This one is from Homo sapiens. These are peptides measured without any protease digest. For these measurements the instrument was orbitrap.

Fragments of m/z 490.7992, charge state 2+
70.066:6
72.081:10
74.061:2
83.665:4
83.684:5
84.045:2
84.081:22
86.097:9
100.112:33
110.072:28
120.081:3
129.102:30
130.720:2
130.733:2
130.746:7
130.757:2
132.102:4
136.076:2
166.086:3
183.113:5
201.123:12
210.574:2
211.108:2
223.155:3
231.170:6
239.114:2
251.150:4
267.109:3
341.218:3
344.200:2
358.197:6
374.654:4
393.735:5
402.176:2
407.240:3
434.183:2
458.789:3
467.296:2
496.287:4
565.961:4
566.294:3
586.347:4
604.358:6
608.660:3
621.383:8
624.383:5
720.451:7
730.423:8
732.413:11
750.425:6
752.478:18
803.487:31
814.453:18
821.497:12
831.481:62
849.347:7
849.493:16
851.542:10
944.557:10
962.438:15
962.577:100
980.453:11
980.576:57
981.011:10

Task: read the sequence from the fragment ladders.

Precursor m/z = 490.7992, charge = 2+, neutral mass = 979.584 Da.

Reading from the C-terminal end, the y series starts at water plus a proton (19.018):
y1 132.102: +113.084 = L/I
y2 231.170: +99.068 = V
y4 496.287: +265.117 = a gap that may be H + Q (this step gives no order)
y5 624.383: +128.096 = K
y6 752.478: +128.095 = K
y7 851.542: +99.064 = V
Beyond the last y ion, up to the whole peptide (MH+): 129.05 = E

From a start of one proton (1.007), the b ions read from the N-terminal end:
b? 750.425: +749.418 = a gap of unknown composition
b? 849.493: +99.068 = V
Gap from the last b ion to MH+ - H2O: 113.09 = L/I

These steps get as far as EVKK(265.117 Da)VL, leaving the gaps open. Each L may be isoleucine.

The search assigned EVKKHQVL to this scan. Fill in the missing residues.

HQ accounts for the 265.117 gap (calc. 265.117).
Peptide mass: 979.581 Da (calculated).

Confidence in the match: 99%
Ion assignments:
m/z 132.102: y1
m/z 231.170: y2
m/z 496.287: y4
m/z 624.383: y5
m/z 752.478: y6
m/z 851.542: y7
m/z 750.425: b6
m/z 849.493: b7
m/z 341.218: y3-H2O
m/z 211.108: b2-H2O
m/z 467.296: b4-H2O
m/z 604.358: b5-H2O
m/z 732.413: b6-H2O
m/z 831.481: b7-H2O
m/z 201.123: a2
m/z 821.497: a7
m/z 72.081: immonium V
m/z 84.045: immonium E-H2O
m/z 84.081: immonium K-NH3
m/z 86.097: immonium L/I
m/z 110.072: immonium H